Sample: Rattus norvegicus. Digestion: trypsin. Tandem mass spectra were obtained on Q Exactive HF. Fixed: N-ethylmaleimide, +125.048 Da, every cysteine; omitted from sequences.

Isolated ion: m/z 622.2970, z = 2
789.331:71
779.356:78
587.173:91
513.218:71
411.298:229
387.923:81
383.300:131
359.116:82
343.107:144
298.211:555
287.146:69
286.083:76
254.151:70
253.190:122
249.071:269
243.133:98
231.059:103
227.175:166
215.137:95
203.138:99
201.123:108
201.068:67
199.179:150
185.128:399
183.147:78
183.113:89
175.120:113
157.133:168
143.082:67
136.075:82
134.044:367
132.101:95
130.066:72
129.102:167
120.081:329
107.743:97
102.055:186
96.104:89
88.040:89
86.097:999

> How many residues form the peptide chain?
Number of residues: 11.

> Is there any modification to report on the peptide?
None.

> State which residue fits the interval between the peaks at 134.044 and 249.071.
The two peaks differ by 115.027; this matches aspartate (D), residue mass 115.027.

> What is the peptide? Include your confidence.
ALLLLCGGEDD
ID confidence: confident

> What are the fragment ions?
mz,ion
86.097,L/I immonium
298.211,b3
185.128,b2
134.044,y1
249.071,y2
411.298,b4
102.055,E immonium
157.133,a2
227.175,int(LL)
199.179,int(LL-CO)
343.107,int(CGG)
383.300,a4
231.059,y2-H2O
88.040,D immonium
359.116,int(GGED)
286.083,int(CG)

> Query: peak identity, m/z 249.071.
The identity of the m/z 249.071 peak is y2: the last 2 residues (DD), charge 1+.

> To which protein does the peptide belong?
Annexin A5 (Anxa5, P14668), residues 309 to 319.

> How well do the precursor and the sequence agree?
m/z (calc) = 622.2974; error = -0.6 ppm.

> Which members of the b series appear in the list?
b2, b3 and b4.